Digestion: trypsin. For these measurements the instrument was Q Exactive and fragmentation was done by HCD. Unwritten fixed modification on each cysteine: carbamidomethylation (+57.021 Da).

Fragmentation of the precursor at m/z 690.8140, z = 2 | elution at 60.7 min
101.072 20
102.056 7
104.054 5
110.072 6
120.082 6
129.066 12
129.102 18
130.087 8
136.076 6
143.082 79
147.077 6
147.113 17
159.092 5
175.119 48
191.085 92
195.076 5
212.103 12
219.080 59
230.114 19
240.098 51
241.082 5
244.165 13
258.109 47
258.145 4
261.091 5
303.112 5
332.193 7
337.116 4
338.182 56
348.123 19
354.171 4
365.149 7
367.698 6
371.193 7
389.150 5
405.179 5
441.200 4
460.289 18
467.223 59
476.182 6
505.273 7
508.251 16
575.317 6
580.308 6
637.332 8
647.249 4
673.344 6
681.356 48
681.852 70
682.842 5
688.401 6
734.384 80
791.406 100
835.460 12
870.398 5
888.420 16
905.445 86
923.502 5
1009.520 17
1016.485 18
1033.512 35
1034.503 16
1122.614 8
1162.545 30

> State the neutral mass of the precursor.
1379.613 Da, found by subtracting 1.00728 from the m/z and multiplying the difference by 2.

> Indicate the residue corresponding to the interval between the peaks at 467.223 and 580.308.
The difference is 113.085, which corresponds to leucine or isoleucine (L/I), residue mass 113.084.

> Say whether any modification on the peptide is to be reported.
No, none.

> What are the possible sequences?
SMEQNGPGLEYR (high)

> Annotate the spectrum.
101.07 immonium Q | 102.06 immonium E | 104.05 immonium M | 136.08 immonium Y | 175.12 y1 | 191.09 a2 | 212.10 GPG internal | 219.08 b2 | 261.09 ME internal | 338.18 y2 | 348.12 b3 | 367.70 y6++ | 389.15 MEQ internal | 467.22 y3 | 476.18 b4 | 508.25 y9-H2O++ | 580.31 y4 | 637.33 y5 | 647.25 b6 | 734.38 y6 | 791.41 y7 | 888.42 y8-NH3 | 905.45 y8 | 1016.49 y9-NH3 | 1033.51 y9 | 1162.55 y10
Probable second peptide in the scan: QELSSFIDKGQK (2+, m/z 690.36): 147.11 y1 | 258.11 b2 | 332.19 y3 | 371.19 b3 | 460.29 y4 | 575.32 y5 | 688.40 y6 | 1122.61 y10